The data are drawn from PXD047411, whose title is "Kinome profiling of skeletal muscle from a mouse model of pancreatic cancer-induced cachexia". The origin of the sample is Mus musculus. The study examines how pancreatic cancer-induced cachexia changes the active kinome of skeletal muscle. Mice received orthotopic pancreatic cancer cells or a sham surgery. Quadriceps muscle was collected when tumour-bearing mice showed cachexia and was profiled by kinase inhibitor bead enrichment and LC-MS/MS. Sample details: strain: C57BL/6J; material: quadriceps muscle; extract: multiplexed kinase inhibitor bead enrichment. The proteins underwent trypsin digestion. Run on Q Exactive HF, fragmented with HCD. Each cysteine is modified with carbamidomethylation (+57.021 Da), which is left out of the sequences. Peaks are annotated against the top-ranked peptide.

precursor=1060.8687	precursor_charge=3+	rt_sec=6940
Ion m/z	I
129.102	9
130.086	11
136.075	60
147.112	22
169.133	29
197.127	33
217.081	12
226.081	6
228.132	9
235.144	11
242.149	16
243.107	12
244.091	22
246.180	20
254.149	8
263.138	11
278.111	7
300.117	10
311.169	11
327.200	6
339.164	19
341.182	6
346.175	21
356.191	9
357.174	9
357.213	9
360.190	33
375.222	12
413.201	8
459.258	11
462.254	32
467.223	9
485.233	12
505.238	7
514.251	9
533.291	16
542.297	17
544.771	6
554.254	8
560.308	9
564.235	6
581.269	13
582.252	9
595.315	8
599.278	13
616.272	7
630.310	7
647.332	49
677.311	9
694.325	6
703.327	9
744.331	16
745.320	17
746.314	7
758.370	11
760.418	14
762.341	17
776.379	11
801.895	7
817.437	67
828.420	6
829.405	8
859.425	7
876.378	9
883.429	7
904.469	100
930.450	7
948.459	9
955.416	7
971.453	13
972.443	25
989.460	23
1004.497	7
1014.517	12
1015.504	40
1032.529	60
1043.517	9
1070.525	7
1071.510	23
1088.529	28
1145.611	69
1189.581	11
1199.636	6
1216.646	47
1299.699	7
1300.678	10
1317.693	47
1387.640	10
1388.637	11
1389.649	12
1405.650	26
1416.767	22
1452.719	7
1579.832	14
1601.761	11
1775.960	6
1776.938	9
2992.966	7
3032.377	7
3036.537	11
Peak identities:
y1 +K: 147.11
y2 +V: 246.18
y3 +E: 375.22
y4 +S: 462.25
y5 +A: 533.29
y6 +N: 647.33
y7 +I: 760.42
y8 +G: 817.44
y9 +S: 904.47
y10 +Q: 1032.53
y11 +L: 1145.61
y12 +A: 1216.65
y13 +T: 1317.69
y14 +V: 1416.77
y15 +Y: 1579.83
y17 +PV: 1775.96
b2 +EN: 244.09
b3 +L: 357.17
b4 +Q: 485.23
b5 +N: 599.28
b6 +Y: 762.34
b7 +N: 876.38
b8 +L: 989.46
b9 +V: 1088.53
b10 +T: 1189.58
b12 +DT: 1405.65
b14 +PV: 1601.76
y1-H2O: 129.10
y1-NH3: 130.09
y3-H2O: 357.21
y6-NH3: 630.31
y10-H2O: 1014.52
y10-NH3: 1015.50
y13-NH3: 1300.68
b2-H2O: 226.08
b3-H2O: 339.16
b4-H2O: 467.22
b5-H2O: 581.27
b5-NH3: 582.25
b6-H2O: 744.33
b6-NH3: 745.32
b8-H2O: 971.45
b8-NH3: 972.44
b9-H2O: 1070.53
b9-NH3: 1071.51
b12-H2O: 1387.64
b12-NH3: 1388.64
int(PV-CO): 169.13
int(PV): 197.13
int(TD): 217.08
int(NL): 228.13
int(VY-CO): 235.14
int(LQ): 242.15
int(QN): 243.11
int(VY): 263.14
int(NY): 278.11
int(NLV): 327.20
int(NLQ): 356.19
int(PVY): 360.19
int(DTPV): 413.20
int(PVYV): 459.26
int(NYNL): 505.24
int(PVYVT): 560.31
immonium Y: 136.08
b12-NH3 13C: 1389.65
Call: ENLQNYNLVTDTPVYVTALQSGINASEVK
Posterior probability: 99%
Modifications: none | Formula: C139H222N36O49 | Theoretical neutral mass: 3179.5986 Da | Explained intensity: 82% | Bond coverage: 25 of 28 | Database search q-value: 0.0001 | Protein: Nebulin (Neb, A0A571BF58) | Organism: Mus musculus